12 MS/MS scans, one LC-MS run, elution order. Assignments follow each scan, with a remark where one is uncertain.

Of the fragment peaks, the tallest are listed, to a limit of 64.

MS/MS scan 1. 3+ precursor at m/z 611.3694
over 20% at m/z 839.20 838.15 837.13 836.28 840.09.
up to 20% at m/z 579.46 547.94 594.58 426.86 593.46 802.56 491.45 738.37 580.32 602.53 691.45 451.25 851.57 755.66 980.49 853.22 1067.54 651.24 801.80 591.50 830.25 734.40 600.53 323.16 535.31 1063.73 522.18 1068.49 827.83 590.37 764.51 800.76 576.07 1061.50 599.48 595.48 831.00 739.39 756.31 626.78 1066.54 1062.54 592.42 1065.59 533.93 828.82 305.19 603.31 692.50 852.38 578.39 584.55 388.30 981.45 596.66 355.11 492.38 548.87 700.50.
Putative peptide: (+304.21)-K(+304.21)DEISAEK(+304.21) (confidence 0.90)
Fragment annotation: {"b2++": 426.86, "y1": 451.25, "b3++": 491.45, "b4++": 547.94, "y2": 580.32, "b5++": 591.50, "b6++": 626.78, "b7++": 691.45, "y4": 738.37, "y4 iso1": 739.39, "y5": 851.57, "y6": 980.49}

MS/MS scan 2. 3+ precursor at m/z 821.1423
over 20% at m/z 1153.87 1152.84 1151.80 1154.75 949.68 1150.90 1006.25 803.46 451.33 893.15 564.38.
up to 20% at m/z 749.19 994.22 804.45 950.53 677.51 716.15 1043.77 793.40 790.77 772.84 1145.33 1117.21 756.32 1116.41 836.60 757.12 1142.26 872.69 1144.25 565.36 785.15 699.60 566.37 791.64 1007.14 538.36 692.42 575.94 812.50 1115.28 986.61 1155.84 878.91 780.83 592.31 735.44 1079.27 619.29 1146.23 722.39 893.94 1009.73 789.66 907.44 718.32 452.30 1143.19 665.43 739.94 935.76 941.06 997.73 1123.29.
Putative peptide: (+304.21)-AVNEK(+304.21)SC(+57.02)NC(+57.02)LLLK(+304.21) (confidence 0.99)
Fragment annotation: {"y1": 451.33, "y1 iso1": 452.30, "y2": 564.38, "y2 iso1": 565.36, "y3": 677.51, "b7++": 699.60, "b4": 718.32, "b8++": 756.32, "y4": 790.77, "y4 iso1": 791.64, "b9++": 836.60, "y9++": 872.69, "b10++": 893.15, "b11++": 949.68, "y11++": 994.22, "b12++": 1006.25, "y12++": 1043.77, "b5": 1150.90}

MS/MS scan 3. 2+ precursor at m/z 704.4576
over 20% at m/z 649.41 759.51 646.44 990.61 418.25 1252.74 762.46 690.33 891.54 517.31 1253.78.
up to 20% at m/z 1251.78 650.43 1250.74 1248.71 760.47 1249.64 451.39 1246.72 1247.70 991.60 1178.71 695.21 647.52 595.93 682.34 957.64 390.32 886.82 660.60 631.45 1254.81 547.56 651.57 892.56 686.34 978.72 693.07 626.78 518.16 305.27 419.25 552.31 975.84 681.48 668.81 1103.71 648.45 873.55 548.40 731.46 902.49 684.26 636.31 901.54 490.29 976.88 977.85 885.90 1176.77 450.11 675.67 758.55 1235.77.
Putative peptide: (+304.21)-LVEIPTK(+304.21) (confidence 0.99)
Fragment annotation: {"a1": 390.32, "b1": 418.25, "b1 iso1": 419.25, "y1": 451.39, "b2": 517.31, "b2 iso1": 518.16, "y2": 552.31, "y3-H2O": 631.45, "b3": 646.44, "b3 iso1": 647.52, "y3": 649.41, "y3 iso1": 650.43, "a4": 731.46, "b4": 759.51, "b4 iso1": 760.47, "y4": 762.46, "y5-H2O": 873.55, "y5": 891.54, "y5 iso1": 892.56, "b6": 957.64, "y6": 990.61, "y6 iso1": 991.60}

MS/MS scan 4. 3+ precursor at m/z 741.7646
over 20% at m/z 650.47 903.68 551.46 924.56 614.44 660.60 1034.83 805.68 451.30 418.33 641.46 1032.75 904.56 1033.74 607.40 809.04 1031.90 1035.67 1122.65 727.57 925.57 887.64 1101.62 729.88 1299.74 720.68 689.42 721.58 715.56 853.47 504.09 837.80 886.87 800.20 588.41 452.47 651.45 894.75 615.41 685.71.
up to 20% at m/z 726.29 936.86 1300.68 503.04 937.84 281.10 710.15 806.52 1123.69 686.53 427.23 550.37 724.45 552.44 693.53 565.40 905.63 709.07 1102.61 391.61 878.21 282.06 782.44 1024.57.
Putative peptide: (+304.21)-LPVPAAAPTPWETHK(+304.21) (confidence 0.99)
Fragment annotation: {"b1": 418.33, "y1": 451.30, "y1 iso1": 452.47, "y6++": 551.46, "y2": 588.41, "b3": 614.44, "b3 iso1": 615.41, "y8++": 650.47, "y3": 689.42, "b4-H2O": 693.53, "b5": 782.44, "y12++": 805.68, "b6": 853.47, "b14-H2O++": 878.21, "b14++": 886.87, "y14++": 903.68, "b7": 924.56, "b7 iso1": 925.57, "y6": 1101.62, "y6 iso1": 1102.61, "b9": 1122.65, "b9 iso1": 1123.69, "y8": 1299.74, "y8 iso1": 1300.68}

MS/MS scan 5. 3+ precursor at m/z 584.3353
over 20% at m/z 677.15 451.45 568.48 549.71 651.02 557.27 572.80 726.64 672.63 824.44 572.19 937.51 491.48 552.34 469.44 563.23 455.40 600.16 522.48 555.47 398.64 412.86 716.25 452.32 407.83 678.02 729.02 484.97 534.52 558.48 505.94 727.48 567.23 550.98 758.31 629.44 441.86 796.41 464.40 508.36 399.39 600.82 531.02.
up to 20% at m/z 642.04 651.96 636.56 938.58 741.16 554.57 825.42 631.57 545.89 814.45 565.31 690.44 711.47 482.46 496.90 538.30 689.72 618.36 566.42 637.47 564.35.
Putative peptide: (+304.21)-YSVGLLDM(+15.99)TK(+304.21) (confidence 0.99)
Fragment annotation: {"b5++": 412.86, "y1": 451.45, "y1 iso1": 452.32, "y5++": 464.40, "b6++": 469.44, "y7++": 549.71, "y2": 552.34, "b8++": 600.16, "b9++": 651.02, "b4": 711.47, "y4-H2O": 796.41, "y4": 814.45, "b5": 824.44, "b5 iso1": 825.42, "b6": 937.51, "b6 iso1": 938.58}

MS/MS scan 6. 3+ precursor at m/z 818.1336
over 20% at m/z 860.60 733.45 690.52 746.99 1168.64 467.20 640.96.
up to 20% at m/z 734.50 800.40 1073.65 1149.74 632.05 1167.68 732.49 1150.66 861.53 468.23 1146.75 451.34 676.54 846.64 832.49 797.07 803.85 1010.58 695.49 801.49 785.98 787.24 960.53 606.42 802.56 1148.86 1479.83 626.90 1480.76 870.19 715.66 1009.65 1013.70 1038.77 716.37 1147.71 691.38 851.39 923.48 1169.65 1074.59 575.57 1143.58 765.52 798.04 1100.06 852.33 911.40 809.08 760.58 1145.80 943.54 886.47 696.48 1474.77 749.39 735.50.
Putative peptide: (+304.21)-AYFDLQTHVIQVPQGK(+304.21) (confidence 0.99)
Fragment annotation: {"y1": 451.34, "b8-H2O++": 632.05, "b8++": 640.96, "b9++": 690.52, "y4": 733.45, "y4 iso1": 734.50, "b10++": 746.99, "y5": 832.49, "b12++": 860.60, "y6-NH3": 943.54, "y6": 960.53, "y7": 1073.65, "y7 iso1": 1074.59, "b7": 1143.58, "b10-H2O": 1474.77}

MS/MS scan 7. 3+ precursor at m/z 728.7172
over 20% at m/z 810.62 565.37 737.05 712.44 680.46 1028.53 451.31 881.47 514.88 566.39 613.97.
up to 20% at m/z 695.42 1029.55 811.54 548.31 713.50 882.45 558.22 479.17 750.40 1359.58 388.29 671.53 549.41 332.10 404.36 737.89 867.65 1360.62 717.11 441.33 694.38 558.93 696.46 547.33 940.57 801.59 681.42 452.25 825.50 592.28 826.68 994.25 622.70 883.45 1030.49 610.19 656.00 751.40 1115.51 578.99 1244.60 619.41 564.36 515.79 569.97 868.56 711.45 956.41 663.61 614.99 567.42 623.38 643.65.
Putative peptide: (+304.21)-VTNMMFSEDLFNK(+304.21) (confidence 0.99)
Fragment annotation: {"b1": 404.36, "y1": 451.31, "y1 iso1": 452.25, "b6++": 514.88, "y2-H2O": 547.33, "y2-NH3": 548.31, "b7++": 558.22, "y2": 565.37, "y2 iso1": 566.39, "y7++": 578.99, "b8-H2O++": 613.97, "b3": 619.41, "b9-H2O++": 671.53, "b9++": 680.46, "y3-H2O": 694.38, "y3-NH3": 695.42, "y3-NH3 iso1": 696.46, "y3": 712.44, "y3 iso1": 713.50, "b10++": 737.05, "b4": 750.40, "b4 iso1": 751.40, "b11++": 810.62, "y4": 825.50, "b12++": 867.65, "b5": 881.47, "b5 iso1": 882.45, "y5": 940.57, "b6": 1028.53, "b6 iso1": 1029.55, "b7": 1115.51, "b8": 1244.60, "b9": 1359.58, "b9 iso1": 1360.62}

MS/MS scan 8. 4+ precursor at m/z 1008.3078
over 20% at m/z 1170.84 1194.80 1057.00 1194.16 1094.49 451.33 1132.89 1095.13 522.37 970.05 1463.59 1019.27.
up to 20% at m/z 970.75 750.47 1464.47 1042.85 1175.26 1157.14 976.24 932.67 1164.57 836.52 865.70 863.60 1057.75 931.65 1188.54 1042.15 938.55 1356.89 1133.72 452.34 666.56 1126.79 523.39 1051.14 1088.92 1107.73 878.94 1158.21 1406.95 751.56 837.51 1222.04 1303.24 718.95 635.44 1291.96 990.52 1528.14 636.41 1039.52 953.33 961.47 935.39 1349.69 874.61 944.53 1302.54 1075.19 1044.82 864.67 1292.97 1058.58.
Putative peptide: (+304.21)-APYFSGSSTFSPTILSSDK(+304.21)ETIEIIDLAK(+304.21) (confidence 0.99)
Fragment annotation: {"y1": 451.33, "y1 iso1": 452.34, "y2": 522.37, "y2 iso1": 523.39, "y3": 635.44, "b3": 636.41, "y4": 750.47, "y4 iso1": 751.56, "y5": 863.60, "y5 iso1": 864.67, "y18+++ or b14-H2O++": 865.70, "b14++": 874.61, "y13++": 1042.15, "b19++": 1291.96, "b10": 1349.69, "b21++": 1406.95, "b22++": 1463.59}

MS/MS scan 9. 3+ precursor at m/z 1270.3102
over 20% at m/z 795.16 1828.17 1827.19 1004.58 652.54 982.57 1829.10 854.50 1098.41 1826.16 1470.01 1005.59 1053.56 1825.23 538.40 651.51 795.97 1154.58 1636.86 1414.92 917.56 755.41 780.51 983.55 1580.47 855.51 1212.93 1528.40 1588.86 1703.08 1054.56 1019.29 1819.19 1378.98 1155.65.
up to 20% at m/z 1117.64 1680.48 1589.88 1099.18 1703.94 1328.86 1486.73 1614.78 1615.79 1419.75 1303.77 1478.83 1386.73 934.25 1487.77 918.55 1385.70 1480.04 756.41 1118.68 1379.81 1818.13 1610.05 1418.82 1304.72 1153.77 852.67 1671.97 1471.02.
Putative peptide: (+304.21)-TWYVQATC(+57.02)ATQGTGLYDGLDWLSHELSK(+304.21) (confidence 0.99)
Fragment annotation: {"y2": 538.40, "y3": 651.51, "y8++": 652.54, "b3": 755.41, "b3 iso1": 756.41, "y4": 780.51, "y11++": 795.16, "y12++": 852.67, "b4": 854.50, "b4 iso1": 855.51, "y5": 917.56, "y5 iso1": 918.55, "y13++": 934.25, "b5": 982.57, "b5 iso1": 983.55, "y6": 1004.58, "y6 iso1": 1005.59, "y15++": 1019.29, "b6 or b16++": 1053.56, "y17++": 1098.41, "y7": 1117.64, "y7 iso1": 1118.68, "b7": 1154.58, "b7 iso1": 1155.65, "y19++": 1212.93, "y8": 1303.77, "y8 iso1": 1304.72, "y22++": 1378.98, "b9": 1385.70, "b9 iso1": 1386.73, "y9": 1418.82, "b10": 1486.73, "b10 iso1": 1487.77, "y11": 1588.86, "y11 iso1": 1589.88, "b11": 1614.78, "b11 iso1": 1615.79, "b12": 1671.97, "y12": 1703.94}

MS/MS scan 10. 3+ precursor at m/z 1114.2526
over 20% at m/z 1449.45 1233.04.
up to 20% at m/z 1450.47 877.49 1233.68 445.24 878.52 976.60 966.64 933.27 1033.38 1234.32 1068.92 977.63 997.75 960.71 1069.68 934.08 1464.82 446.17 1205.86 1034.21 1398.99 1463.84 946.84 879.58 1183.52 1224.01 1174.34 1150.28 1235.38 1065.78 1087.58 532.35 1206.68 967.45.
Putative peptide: (+304.21)-QFVQWDELLC(+57.02)QLEAATQVK(+304.21)PAEE (confidence 0.90)
Fragment annotation: {"y4": 445.24, "y4 iso1": 446.17, "y5": 877.49, "y5 iso1": 878.52, "b12++": 933.27, "b13++": 997.75, "b14++": 1033.38, "b15++": 1068.92, "b18++": 1233.04, "b9": 1463.84}

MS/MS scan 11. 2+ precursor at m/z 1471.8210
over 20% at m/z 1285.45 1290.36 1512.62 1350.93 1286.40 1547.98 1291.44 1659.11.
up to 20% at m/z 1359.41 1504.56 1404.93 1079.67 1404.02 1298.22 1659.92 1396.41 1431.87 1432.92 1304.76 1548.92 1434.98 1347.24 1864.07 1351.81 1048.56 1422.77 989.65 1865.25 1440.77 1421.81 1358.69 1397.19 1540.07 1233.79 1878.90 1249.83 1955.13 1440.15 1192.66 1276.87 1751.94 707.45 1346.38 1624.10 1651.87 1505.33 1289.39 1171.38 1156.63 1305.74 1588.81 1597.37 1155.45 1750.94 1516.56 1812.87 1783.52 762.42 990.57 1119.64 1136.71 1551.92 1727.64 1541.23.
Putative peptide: (+304.21)-QITDNIFLTTAEVIAQQVSDK(+304.21) (confidence 0.90)
Fragment annotation: {"b4": 762.42, "b6": 989.65, "y7": 1079.67, "b7-NH3": 1119.64, "b7": 1136.71, "y8": 1192.66, "b8": 1249.83, "b9": 1350.93, "b9 iso1": 1351.81, "b12": 1651.87, "b13": 1750.94, "b13 iso1": 1751.94, "b14": 1864.07, "b14 iso1": 1865.25}

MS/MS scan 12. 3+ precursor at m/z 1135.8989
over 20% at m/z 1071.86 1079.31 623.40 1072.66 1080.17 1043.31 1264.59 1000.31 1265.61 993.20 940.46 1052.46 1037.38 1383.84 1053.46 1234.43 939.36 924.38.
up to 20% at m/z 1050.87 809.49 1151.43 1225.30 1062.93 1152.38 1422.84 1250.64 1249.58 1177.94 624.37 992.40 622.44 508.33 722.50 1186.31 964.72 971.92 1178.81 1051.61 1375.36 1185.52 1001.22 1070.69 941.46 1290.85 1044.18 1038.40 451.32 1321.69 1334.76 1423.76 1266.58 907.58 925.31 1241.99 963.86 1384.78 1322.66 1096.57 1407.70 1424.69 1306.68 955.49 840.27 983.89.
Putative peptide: (+42.01)-M(+15.99)DEEYDVIVLGTGLTEC(+57.02)ILSGIMSVNGK(+304.21) (confidence 0.80) / (+42.01)-MDEEYDVIVLGTGLTEC(+57.02)ILSGIM(+15.99)SVNGK(+304.21) (confidence 0.10)
Fragment annotation (top candidate): {"y1": 451.32, "y2": 508.33, "y3": 622.44, "y6": 939.36, "b7": 940.46, "b7 iso1": 941.46, "y15-NH3++": 955.49, "y15++": 963.86, "b17++ or y16++": 992.40, "y7": 1052.46, "b19-H2O++": 1096.57, "b23-H2O++": 1290.85, "b25-H2O++": 1383.84, "y11": 1422.84}

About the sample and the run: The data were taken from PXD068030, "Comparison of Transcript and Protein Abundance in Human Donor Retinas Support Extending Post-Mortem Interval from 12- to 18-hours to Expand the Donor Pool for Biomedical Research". Sample: Homo sapiens. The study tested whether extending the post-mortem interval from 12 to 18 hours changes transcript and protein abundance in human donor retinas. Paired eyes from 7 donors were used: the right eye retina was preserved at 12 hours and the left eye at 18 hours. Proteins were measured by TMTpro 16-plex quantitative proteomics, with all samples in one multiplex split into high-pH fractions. Recorded for this sample: material: retina (macular punch inferior to fovea); mixed in multiplex: post-mortem interval 12 h and 18 h, 7 donors; fraction: high pH fraction 32% acetonitrile. Digestion enzyme: trypsin. Setup: Orbitrap Eclipse, CID. Fragments were measured at unit resolution, so match them within 0.5 m/z.